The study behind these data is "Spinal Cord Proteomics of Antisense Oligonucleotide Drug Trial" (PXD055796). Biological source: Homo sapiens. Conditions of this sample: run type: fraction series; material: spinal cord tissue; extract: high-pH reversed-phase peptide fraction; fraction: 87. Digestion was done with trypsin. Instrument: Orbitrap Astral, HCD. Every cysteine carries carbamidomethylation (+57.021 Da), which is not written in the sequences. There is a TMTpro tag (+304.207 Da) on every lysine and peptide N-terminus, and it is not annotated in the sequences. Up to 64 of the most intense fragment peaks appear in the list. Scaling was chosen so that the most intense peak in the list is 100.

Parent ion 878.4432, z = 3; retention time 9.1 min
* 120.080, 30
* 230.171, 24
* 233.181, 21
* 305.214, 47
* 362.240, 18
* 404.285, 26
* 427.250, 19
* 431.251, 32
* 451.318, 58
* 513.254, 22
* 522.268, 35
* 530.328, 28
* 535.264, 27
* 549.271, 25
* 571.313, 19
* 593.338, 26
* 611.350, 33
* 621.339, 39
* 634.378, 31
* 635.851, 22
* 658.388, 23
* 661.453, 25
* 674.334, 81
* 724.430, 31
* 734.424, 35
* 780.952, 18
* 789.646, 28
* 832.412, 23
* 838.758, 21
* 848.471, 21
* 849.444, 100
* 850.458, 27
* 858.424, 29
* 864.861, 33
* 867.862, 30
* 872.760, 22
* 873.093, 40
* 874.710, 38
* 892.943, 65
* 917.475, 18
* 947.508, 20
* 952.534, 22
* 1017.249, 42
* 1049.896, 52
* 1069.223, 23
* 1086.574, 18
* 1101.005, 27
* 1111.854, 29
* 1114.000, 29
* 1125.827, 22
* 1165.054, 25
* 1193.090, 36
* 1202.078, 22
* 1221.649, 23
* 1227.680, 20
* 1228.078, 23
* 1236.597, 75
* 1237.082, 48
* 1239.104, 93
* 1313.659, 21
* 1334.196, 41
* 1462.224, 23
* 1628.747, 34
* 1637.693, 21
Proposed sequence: GCVLDVCMGGGDRDILCK (confidence 99%)
Modifications: only the fixed ones
Molecular formula: C96[13C]14H187N27[15N]4O34S4
Explained intensity: 27%
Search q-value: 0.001
Source protein: IgGFc-binding protein (FCGBP, Q9Y6R7)
Order not fixed by the main ion series: V6-R13, D14-I15
Interpreted peaks: 849.444 is b5+ | 892.943 is y13++ | 451.318 is y1+ | 305.214 is tag ion | 873.093 is parent-NH3+++ 13C | 621.339 is b3+ | 734.424 is b4+ | 522.268 is b2+ | 611.350 is y2+ | 724.430 is y3+ | 593.338 is a3+ | 872.760 is parent-NH3+++ | 952.534 is y5+ | 362.240 is b1+